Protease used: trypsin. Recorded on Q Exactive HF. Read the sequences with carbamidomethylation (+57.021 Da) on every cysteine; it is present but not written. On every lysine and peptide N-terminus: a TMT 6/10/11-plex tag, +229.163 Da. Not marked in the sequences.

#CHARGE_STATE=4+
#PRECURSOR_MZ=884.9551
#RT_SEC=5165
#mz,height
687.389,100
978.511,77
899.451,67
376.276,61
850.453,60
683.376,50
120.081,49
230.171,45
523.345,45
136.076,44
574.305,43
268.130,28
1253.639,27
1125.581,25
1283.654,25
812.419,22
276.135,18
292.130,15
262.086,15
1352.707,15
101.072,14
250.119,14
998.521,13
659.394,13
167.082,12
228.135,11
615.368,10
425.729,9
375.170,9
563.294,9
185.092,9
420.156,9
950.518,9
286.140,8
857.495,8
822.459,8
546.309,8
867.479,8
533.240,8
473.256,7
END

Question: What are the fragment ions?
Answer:
376.28,y1 +K
523.35,y2 +F
683.38,y3 +C
812.42,y4 +E
899.45,y5 +S
998.52,y6 +V
1283.65,y9 +PST
473.26,b2 +EN
574.31,b3 +T
687.39,b4 +L
850.45,b5 +Y
978.51,b6 +Q
1125.58,b7 +F
1253.64,b8 +Q
1352.71,b9 +V
546.31,a3
659.39,a4
822.46,a5
950.52,a6
167.08,PS-H2O internal
185.09,PS internal
228.14,QV internal
262.09,M[Oxidation]N internal
268.13,PST-H2O internal
276.14,QF internal
286.14,PST internal
292.13,YQ internal
375.17,M[Oxidation]NI internal
420.16,SAM[Oxidation]N internal
101.07,immonium Q
120.08,immonium F
136.08,immonium Y
230.17,whole tag

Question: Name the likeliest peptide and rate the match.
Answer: ENTLYQFQVSAM[Oxidation]NIAGLGAPSTVSECFK (secure)